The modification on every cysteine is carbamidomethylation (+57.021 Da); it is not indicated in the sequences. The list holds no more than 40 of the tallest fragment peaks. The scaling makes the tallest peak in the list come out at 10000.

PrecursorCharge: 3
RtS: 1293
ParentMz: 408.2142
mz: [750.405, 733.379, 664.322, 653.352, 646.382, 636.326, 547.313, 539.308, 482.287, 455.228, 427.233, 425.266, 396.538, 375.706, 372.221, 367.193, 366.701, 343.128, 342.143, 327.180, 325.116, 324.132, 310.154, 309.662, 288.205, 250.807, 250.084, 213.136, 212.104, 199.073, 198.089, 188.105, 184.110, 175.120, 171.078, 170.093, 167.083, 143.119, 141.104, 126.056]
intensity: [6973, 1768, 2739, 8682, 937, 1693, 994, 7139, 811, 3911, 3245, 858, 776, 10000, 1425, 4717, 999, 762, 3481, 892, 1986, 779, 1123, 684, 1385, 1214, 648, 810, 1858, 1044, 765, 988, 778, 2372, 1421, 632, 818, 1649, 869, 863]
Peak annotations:
175.120: y1
184.110: int PN-CO
188.105: a2
198.089: b2-H2O
199.073: b2-NH3
212.104: int PN
213.136: y3²⁺
288.205: y2
327.180: y6²⁺
342.143: b4-H2O
343.128: b4-NH3
367.193: y7-NH3²⁺
375.706: y7²⁺
425.266: y3
455.228: b5-H2O
482.287: y4
539.308: y5
636.326: y6-NH3
653.352: y6
733.379: y7-NH3
750.405: y7
Peptide call: QSSGIPNGGHIR
ID confidence: secure, 99%
Mods: none
Chemical formula: C50H83N19O17
Monoisotopic mass: 1221.6214 Da
Mass error: -0.5 ppm
Explained intensity: 72%
Backbone bonds with an ion: 7 of 11
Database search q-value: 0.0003
Measured neutral mass: 1221.621 Da
Specificity: one end was not made by the enzyme
Residues the ladder does not order: Q1-I5

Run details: Digestion protease: trypsin. The instrument in this experiment was Orbitrap Exploris 480; ions were fragmented by HCD.